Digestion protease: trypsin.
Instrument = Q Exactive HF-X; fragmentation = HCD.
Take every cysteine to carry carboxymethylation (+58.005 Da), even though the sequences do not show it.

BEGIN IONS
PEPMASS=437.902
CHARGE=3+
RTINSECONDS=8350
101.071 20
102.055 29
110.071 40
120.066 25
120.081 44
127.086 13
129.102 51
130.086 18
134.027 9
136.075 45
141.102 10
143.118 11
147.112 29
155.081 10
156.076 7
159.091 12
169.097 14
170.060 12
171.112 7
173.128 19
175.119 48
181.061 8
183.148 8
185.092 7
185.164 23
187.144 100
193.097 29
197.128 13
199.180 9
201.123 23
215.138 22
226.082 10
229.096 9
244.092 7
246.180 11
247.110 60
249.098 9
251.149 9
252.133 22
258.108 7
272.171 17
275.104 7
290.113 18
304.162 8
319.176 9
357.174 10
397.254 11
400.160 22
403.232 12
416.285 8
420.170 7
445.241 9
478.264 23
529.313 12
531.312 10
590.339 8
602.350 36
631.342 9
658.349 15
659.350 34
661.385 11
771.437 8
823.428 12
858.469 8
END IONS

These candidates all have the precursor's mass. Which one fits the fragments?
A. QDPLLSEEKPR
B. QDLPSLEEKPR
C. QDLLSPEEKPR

B, which is QDLPSLEEKPR.

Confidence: confident
Fragment annotation:
* 101.07 = a1
* 102.06 = Imm-E
* 175.12 = y1
* 226.08 = b2-H2O
* 244.09 = b2
* 272.17 = y2
* 319.18 = y8+++
* 357.17 = b3
* 478.26 = y8++
* 529.31 = y4
* 658.35 = y5
* 771.44 = y6
* 858.47 = y7